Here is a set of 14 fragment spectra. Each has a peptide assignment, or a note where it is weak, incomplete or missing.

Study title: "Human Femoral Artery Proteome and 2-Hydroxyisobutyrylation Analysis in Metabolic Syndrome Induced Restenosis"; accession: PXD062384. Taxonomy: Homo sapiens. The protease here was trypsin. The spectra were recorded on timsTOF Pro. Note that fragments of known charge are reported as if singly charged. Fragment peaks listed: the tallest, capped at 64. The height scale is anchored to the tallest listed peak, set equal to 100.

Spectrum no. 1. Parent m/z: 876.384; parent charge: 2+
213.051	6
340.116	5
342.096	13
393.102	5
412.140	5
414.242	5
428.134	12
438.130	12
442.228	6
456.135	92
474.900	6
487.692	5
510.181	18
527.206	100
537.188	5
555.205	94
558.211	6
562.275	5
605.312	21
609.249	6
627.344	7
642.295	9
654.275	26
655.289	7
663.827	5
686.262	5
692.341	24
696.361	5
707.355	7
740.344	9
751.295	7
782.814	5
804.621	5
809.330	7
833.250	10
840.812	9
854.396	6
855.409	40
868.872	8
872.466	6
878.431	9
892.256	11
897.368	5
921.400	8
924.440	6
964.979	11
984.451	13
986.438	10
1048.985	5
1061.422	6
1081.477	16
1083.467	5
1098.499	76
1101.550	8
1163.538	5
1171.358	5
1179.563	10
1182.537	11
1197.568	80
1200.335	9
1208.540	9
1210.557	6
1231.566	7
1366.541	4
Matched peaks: 605.312 y5, 692.341 y6, 855.409 y7, 984.451 y8, 1098.499 y9, 1197.568 y10, 213.051 b2, 342.096 b3, 456.135 b4, 555.205 b5, 654.275 b6, 897.368 b8, 1081.477 y9-NH3, 1179.563 y10-H2O, 438.130 b4-H2O, 537.188 b5-H2O, 751.295 b7-NH3, 527.206 a5, 442.228 internal ENVV
Ranked matches:
- DN[-17.0265]ENVVNEYSSELEK - 70%

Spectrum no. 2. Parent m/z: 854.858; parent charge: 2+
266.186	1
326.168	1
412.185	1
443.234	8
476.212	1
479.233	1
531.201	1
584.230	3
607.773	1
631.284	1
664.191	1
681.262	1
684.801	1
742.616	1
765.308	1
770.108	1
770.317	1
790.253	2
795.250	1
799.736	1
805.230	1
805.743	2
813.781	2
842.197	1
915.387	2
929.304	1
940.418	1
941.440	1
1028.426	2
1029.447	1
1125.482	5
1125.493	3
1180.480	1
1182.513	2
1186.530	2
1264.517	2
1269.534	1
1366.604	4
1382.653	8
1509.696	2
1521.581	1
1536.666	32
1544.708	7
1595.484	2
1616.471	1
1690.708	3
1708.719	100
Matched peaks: 476.212 y4, 915.387 y9, 1028.426 y10, 1125.482 y11, 1182.513 y12, 1269.534 y13, 1366.604 y14, 1536.666 y16, 584.230 b7, 1708.719 precursor, 412.185 internal P[+15.9949]GPSG
Ranked matches:
- GDP[+15.9949]GPSGPP[+15.9949]GPP[+15.9949]GDDGER - 35%

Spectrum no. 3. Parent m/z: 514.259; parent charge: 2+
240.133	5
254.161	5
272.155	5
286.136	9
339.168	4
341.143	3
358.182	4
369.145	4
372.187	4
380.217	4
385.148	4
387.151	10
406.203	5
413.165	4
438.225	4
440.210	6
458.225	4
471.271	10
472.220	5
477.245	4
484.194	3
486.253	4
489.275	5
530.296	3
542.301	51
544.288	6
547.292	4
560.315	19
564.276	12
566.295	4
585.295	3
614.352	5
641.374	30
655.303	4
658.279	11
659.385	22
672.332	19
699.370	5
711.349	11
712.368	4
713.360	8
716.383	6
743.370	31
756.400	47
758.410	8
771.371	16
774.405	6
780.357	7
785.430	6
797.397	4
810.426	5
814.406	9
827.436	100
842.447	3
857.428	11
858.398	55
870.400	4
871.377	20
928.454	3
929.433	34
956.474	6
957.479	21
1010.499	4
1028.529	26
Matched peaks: nothing assigned
Ranked matches: no reliable match

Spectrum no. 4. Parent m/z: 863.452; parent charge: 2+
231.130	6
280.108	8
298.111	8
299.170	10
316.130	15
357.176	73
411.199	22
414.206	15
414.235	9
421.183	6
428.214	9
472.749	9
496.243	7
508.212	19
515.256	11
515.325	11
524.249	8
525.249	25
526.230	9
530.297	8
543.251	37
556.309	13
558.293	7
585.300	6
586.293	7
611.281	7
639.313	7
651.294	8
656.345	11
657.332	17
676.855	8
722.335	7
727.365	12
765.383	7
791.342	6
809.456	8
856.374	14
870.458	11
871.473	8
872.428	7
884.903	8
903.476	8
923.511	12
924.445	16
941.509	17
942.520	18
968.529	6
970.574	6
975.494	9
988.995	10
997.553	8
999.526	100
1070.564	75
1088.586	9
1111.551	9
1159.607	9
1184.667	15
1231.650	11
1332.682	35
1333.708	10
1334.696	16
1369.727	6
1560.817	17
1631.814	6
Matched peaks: 515.325 y5, 942.520 y9, 999.526 y10, 1070.564 y11, 1369.727 y13, 357.176 b3, 543.251 b4, 656.345 b5, 727.365 b6, 676.855 y13-NH3++, 525.249 b4-H2O, 526.230 b4-NH3, 639.313 b5-NH3, 924.445 b9-H2O, 299.170 internal IAGG, 316.130 internal EW
Ranked matches:
- NLEWIAGGTWT[-18.0106]PSALK - 20%
- NLEWIAGGT[-18.0106]WTPSALK - 15%

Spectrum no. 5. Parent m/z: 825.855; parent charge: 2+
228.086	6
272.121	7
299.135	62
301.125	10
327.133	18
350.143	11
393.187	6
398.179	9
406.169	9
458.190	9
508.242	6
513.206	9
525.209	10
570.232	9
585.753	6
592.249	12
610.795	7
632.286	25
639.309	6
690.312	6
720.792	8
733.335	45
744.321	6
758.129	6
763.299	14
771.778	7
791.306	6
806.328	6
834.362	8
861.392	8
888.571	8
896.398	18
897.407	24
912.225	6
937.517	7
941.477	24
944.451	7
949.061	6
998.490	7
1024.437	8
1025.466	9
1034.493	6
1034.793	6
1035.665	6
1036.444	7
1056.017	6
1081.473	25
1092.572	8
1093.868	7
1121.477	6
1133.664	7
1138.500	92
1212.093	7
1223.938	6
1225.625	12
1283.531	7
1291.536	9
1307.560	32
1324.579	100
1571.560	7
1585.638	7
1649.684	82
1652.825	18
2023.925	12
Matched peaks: 632.286 y5, 733.335 y6, 896.398 y7, 1024.437 y8, 1081.473 y9, 1138.500 y10, 1324.579 y11, 744.321 y12++, 327.133 b2, 513.206 b3, 570.232 b4, 1121.477 y10-NH3, 1307.560 y11-NH3, 299.135 a2, 406.169 internal GGQY
Ranked matches:
- YYWGGQYTWD[-18.0106]MAK - 80%

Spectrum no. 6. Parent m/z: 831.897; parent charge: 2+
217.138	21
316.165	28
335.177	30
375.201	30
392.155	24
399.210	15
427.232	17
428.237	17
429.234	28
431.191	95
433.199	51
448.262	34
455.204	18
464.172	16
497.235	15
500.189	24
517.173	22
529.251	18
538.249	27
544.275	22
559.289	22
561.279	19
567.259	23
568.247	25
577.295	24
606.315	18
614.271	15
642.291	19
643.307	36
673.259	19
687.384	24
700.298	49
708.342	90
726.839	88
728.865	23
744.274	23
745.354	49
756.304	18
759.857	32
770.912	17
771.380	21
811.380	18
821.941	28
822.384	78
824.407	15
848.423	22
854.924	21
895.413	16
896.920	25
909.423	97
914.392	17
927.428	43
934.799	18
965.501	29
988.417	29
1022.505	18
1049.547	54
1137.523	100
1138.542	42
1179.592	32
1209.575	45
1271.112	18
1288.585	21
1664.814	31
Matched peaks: 335.177 y3, 448.262 y4, 577.295 y5, 708.342 y6, 822.384 y7, 909.423 y8, 455.204 y8++, 1022.505 y9, 1137.523 y10, 726.839 y13++, 559.289 y5-H2O, 316.165 internal PFA, 431.191 internal PFAD, 544.275 internal PFADL
Ranked matches:
- E[-18.0106]VPFADLSNMEIGMK - 85%
Mods: dehydration on E1
Formula: C73H115N17O23S2
Theoretical neutral mass: 1661.7793 Da
Share of listed intensity explained: 37%
Species: Homo sapiens

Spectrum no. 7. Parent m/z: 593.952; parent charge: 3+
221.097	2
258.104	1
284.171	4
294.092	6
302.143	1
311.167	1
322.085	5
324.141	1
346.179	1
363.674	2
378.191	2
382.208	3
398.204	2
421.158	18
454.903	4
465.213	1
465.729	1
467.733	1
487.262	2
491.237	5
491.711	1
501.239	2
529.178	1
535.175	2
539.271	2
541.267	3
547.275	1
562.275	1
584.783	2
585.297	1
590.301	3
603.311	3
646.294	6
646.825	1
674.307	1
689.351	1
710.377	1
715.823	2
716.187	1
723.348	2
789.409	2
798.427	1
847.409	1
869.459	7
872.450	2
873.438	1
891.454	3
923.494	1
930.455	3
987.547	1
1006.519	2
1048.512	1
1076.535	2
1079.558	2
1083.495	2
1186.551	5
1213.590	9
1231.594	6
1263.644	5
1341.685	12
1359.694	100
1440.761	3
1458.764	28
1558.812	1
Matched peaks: 284.171 y2, 798.427 y6, 869.459 y7, 1006.519 y8, 603.311 y10++, 1359.694 y12, 1458.764 y13, 322.085 b2, 421.158 b3, 491.711 b9++, 1341.685 y12-H2O, 1440.761 y13-H2O, 294.092 a2, 382.208 internal VPGQ, 491.237 internal PGQAH, 562.275 internal PGQAHA
Ranked matches:
- C[+119.0041]VVPGQAHAQVTWHK - 85%
Mods: cysteinylation on C1
Formula: C77H118N24O21S2
Theoretical neutral mass: 1778.8345 Da
Share of listed intensity explained: 66%
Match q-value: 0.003
Species: Homo sapiens

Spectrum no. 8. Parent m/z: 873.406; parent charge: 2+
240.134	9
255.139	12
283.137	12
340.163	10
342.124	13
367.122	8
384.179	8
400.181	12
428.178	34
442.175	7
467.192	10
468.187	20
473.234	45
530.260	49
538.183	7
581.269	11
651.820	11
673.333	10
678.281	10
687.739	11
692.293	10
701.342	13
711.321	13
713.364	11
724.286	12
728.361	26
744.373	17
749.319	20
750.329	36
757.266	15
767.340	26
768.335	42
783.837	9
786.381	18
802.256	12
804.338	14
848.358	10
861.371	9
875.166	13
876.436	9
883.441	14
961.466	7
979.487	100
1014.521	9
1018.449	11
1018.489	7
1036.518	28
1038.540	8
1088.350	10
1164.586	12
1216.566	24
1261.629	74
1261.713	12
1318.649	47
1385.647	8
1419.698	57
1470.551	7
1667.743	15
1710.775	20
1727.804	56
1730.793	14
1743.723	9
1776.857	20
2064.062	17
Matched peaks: 473.234 y5, 530.260 y6, 728.361 y8, 979.487 y11, 1036.518 y12, 1164.586 y13, 1261.629 y14, 1318.649 y15, 1419.698 y16, 428.178 b4, 767.340 b8, 1018.449 b11, 1216.566 b13, 711.321 y8-NH3, 961.466 y11-H2O, 1018.489 y12-H2O, 701.342 y16-H2O++, 467.192 b5-H2O, 692.293 b7-H2O, 749.319 b8-H2O, 340.163 internal GPQG
Ranked matches:
- [+26.0157]-NGETGPQGPPGPTGPGGDK - 75%

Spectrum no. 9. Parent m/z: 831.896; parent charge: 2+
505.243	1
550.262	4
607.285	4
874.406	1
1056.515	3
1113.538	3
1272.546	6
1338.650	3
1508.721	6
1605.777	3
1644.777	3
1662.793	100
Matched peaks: 1056.515 y10, 1113.538 y11, 1338.650 y13, 1508.721 y15, 1605.777 y16, 550.262 b6, 607.285 b7, 874.406 b10, 505.243 y4-NH3, 1662.793 precursor
Ranked matches:
- GPP[+15.9949]GPQGPP[+15.9949]GPP[+15.9949]GP[+15.9949]SFR - 25%
- GPP[+15.9949]GPQGPP[+15.9949]GP[+15.9949]P[+15.9949]GPSFR - 10%

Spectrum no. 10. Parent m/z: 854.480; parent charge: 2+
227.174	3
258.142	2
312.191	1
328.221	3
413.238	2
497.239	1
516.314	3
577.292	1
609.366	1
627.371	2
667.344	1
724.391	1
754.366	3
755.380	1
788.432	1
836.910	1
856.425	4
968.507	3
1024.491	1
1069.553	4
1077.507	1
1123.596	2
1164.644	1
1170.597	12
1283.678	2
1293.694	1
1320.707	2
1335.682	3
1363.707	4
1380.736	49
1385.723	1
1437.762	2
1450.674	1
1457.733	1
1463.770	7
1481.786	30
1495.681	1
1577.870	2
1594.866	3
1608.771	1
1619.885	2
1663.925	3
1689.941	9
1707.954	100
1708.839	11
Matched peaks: 516.314 y4, 667.344 y5, 754.366 y6, 968.507 y8, 1069.553 y9, 1170.597 y10, 1283.678 y11, 1380.736 y12, 1481.786 y13, 1594.866 y14, 227.174 b2, 328.221 b3, 1320.707 b12, 258.142 y2-NH3, 577.292 y10-NH3++, 1363.707 y12-NH3, 1463.770 y13-H2O, 1707.954 precursor, 312.191 internal LTP, 413.238 internal TPIT, 627.371 internal PITTLT
Ranked matches:
- LLTPITTLTSEQIQK with a sodium ion in place of a proton (+21.982 Da) (unlocalised) - 90%
Species: Homo sapiens

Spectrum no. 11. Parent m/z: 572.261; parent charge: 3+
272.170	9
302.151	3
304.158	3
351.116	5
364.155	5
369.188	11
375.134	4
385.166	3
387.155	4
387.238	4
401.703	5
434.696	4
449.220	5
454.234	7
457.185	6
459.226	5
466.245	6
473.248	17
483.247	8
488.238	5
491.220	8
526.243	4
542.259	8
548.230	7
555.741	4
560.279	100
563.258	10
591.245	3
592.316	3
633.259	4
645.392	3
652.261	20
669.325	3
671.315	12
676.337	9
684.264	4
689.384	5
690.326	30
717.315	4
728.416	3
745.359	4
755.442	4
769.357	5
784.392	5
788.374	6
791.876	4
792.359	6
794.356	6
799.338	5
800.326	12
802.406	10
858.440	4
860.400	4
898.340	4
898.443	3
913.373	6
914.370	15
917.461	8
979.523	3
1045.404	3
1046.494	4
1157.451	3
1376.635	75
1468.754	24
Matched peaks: 272.170 y2, 473.248 y4, 560.279 y5, 802.406 y7, 401.703 y7++, 351.116 b2, 652.261 b5, 799.338 b6, 913.373 b7, 457.185 b7++, 369.188 y3-NH3, 542.259 y5-H2O, 671.315 y6-H2O, 784.392 y7-H2O, 898.443 y8-H2O, 1046.494 y9-NH3, 302.151 internal PGF, 449.220 internal PGFF, 563.258 internal PGFFN
Ranked matches:
- C[+119.0041]KPGFFNLESSNPR - 90%
Mods: cysteinylation on C1
Formula: C73H111N21O23S2
Theoretical neutral mass: 1713.7603 Da
Share of listed intensity explained: 41%
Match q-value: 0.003
Species: Homo sapiens

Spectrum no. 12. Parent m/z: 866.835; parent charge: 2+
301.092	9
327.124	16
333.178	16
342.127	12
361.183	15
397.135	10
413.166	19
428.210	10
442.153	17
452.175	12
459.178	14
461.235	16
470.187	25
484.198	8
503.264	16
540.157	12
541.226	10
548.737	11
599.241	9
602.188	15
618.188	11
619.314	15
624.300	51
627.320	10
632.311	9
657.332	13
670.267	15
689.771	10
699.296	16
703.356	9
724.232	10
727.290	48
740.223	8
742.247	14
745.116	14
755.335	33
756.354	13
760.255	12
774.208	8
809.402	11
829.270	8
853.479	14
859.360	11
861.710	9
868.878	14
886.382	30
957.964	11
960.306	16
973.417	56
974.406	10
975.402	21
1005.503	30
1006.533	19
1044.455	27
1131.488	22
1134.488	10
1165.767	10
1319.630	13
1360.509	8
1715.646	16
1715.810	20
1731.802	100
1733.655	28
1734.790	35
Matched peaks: 333.178 y3, 461.235 y4, 624.300 y5, 755.335 y6, 886.382 y7, 973.417 y8, 1044.455 y9, 1131.488 y10, 689.771 y12++, 442.153 b5, 602.188 b6, 760.255 b8, 1360.509 y12-H2O, 742.247 b8-H2O, 829.270 b9-H2O, 960.306 b10-H2O
Ranked matches:
- AD[-18.0106]GESC[+57.0215]SASMMYQEGK - 60%
- ADGE[-18.0106]SC[+57.0215]SASMMYQEGK - 20%
- ADGES[-18.0106]C[+57.0215]SASMMYQEGK - 5%
Species: Homo sapiens

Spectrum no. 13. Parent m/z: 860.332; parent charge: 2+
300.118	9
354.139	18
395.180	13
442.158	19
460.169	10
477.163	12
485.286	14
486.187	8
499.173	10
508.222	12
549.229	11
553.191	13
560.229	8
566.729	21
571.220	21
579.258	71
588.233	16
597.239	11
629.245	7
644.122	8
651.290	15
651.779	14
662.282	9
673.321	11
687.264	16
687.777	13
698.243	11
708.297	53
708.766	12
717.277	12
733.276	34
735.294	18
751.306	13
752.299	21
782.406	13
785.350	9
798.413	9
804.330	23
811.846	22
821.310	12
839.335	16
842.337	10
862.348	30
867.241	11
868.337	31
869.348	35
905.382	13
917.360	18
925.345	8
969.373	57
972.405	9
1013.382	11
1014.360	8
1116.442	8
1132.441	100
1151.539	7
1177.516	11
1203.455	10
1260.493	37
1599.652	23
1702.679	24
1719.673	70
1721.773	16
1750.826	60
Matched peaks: 508.222 y4, 579.258 y5, 708.297 y6, 868.337 y7, 969.373 y8, 1132.441 y9, 566.729 y9++, 1203.455 y10, 1260.493 y11, 752.299 y13++, 460.169 b4, 588.233 b6, 804.330 y7-CH4SO, 905.382 y8-CH4SO, 442.158 b4-H2O, 499.173 b5-H2O, 733.276 b7-H2O, 560.229 a6, 1719.673 precursor, 869.348 y7 iso1
Ranked matches:
- ESDQGAYTC[+57.0215]EAM[+15.9949]N[+0.9840]AR - 95%
Mods: carbamidomethylation on C9, oxidation on M12 and deamidation on N13
Formula: C66H102N20O30S2
Theoretical neutral mass: 1718.6512 Da
Share of listed intensity explained: 51%
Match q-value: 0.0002
Species: Homo sapiens

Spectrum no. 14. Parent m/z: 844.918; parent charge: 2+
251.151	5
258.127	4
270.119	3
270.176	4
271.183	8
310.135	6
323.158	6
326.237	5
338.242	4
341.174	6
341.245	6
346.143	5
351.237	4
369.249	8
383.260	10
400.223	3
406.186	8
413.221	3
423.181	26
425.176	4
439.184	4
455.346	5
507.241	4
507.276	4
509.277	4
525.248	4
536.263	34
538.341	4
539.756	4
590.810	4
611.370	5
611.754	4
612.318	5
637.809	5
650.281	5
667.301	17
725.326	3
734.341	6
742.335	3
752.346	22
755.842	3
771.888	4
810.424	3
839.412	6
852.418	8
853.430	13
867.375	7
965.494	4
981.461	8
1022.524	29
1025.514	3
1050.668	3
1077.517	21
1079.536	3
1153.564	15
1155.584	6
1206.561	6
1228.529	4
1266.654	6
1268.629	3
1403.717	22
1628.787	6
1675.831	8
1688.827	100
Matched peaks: 852.418 y7, 965.494 y8, 1022.524 y9, 1153.564 y10, 1266.654 y11, 1403.717 y12, 423.181 b3, 536.263 b4, 667.301 b5, 258.127 a2, 1688.827 precursor
Ranked matches:
- [+26.0157]-VC[+57.0215]HLMGINVTDFTR - 40%